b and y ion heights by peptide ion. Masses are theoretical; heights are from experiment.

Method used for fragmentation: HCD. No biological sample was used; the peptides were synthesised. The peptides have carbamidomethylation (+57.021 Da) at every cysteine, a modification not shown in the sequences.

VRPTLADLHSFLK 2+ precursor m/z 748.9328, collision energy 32
pico 545.804 intens. 1.000 "b10^2+"; pico 753.425 intens. 0.840 "b7"; pico 502.288 intens. 0.520 "b9^2+"; pico 866.509 intens. 0.500 "b8"; pico 619.338 intens. 0.350 "b11^2+"
pico 675.880 intens. 0.300 "b12^2+"; pico 494.297 intens. 0.270 "y4"; pico 256.177 intens. 0.230 "b2"; pico 744.440 intens. 0.200 "y6"; pico 1003.568 intens. 0.200 "b9"
pico 1241.689 intens. 0.200 "y11"; pico 407.265 intens. 0.180 "y3"; pico 260.197 intens. 0.170 "y2"; pico 147.113 intens. 0.160 "y1"; pico 631.356 intens. 0.090 "y5"
pico 621.348 intens. 0.080 "y11^2+"; pico 1090.600 intens. 0.070 "b10"; pico 1237.669 intens. 0.050 "b11"; pico 638.398 intens. 0.030 "b6"; pico 859.467 intens. 0.030 "y7"
pico 930.504 intens. 0.030 "y8"; pico 1043.588 intens. 0.030 "y9"; pico 567.361 intens. 0.020 "b5"; pico 1350.753 intens. 0.020 "b12"; pico 377.216 intens. 0.010 "b7^2+"
pico 433.758 intens. 0.010 "b8^2+"; pico 699.399 intens. 0.010 "y12^2+"; pico 1144.636 intens. 0.010 "y10"

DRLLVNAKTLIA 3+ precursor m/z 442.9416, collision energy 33
pico 498.303 intens. 1.000 "b4"; pico 506.301 intens. 0.620 "b9^2+"; pico 782.452 intens. 0.590 "b7"; pico 597.372 intens. 0.560 "b5"; pico 562.843 intens. 0.500 "b10^2+"
pico 910.547 intens. 0.440 "b8"; pico 711.415 intens. 0.350 "b6"; pico 385.219 intens. 0.260 "b3"; pico 203.139 intens. 0.180 "y2"; pico 272.135 intens. 0.150 "b2"
pico 730.446 intens. 0.060 "y7"; pico 455.777 intens. 0.050 "b8^2+"; pico 616.403 intens. 0.040 "y6"; pico 1011.595 intens. 0.040 "b9"; pico 619.385 intens. 0.030 "b11^2+"
pico 356.211 intens. 0.020 "b6^2+"; pico 391.730 intens. 0.020 "b7^2+"

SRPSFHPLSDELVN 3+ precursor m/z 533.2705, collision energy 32
pico 627.299 intens. 1.000 "b11^2+"; pico 133.061 intens. 0.450 "y1"; pico 683.841 intens. 0.290 "b12^2+"; pico 562.778 intens. 0.270 "b10^2+"; pico 712.353 intens. 0.210 "b6"
pico 461.748 intens. 0.090 "b8^2+"; pico 232.129 intens. 0.060 "y2"; pico 505.264 intens. 0.060 "b9^2+"; pico 356.680 intens. 0.050 "b6^2+"; pico 405.206 intens. 0.030 "b7^2+"
pico 733.375 intens. 0.030 "b13^2+"; pico 1253.591 intens. 0.030 "b11"; pico 244.140 intens. 0.020 "b2"; pico 575.294 intens. 0.020 "b5"; pico 922.489 intens. 0.020 "b8"
pico 1366.675 intens. 0.010 "b12"

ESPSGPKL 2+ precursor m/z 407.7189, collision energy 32
pico 299.682 intens. 1.000 "y6^2+"; pico 598.356 intens. 0.950 "y6"; pico 501.303 intens. 0.920 "y5"; pico 414.271 intens. 0.520 "y4"; pico 357.250 intens. 0.290 "y3"
pico 132.102 intens. 0.250 "y1"; pico 217.082 intens. 0.150 "b2"; pico 260.197 intens. 0.120 "y2"; pico 685.388 intens. 0.070 "y7"; pico 343.198 intens. 0.020 "y7^2+"
pico 683.336 intens. 0.010 "b7"